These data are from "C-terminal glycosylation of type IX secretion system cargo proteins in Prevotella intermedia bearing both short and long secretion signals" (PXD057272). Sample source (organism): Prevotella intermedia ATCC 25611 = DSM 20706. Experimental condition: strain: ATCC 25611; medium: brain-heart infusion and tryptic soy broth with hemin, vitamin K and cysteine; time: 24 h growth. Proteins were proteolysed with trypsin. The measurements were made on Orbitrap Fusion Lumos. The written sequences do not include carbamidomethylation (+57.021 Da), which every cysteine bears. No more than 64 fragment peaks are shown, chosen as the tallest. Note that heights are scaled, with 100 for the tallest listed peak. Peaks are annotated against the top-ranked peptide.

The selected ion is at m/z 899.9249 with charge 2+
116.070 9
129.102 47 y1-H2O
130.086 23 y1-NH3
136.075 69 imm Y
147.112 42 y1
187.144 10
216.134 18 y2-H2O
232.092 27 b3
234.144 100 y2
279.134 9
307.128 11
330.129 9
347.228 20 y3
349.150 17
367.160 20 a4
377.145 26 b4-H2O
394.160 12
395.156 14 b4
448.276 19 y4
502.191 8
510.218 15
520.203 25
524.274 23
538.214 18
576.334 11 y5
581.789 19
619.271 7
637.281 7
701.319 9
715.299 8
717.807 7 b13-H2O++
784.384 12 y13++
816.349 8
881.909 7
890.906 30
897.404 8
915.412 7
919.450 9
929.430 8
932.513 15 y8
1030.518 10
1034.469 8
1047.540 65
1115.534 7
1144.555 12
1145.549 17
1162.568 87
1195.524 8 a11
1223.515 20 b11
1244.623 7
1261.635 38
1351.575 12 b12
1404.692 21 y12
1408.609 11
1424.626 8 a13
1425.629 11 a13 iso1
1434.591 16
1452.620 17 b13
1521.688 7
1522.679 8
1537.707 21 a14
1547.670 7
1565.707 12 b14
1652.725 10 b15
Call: SGSYEVN(deam)ERAEQTLSK
Reliability: 0.60
Runners-up: SGSYEVEN(deam)RAEQTLSK (confidence 0.25); something else (confidence 0.15)
The order of two neighbouring residues is in doubt.
Measured neutral mass: 1797.835 Da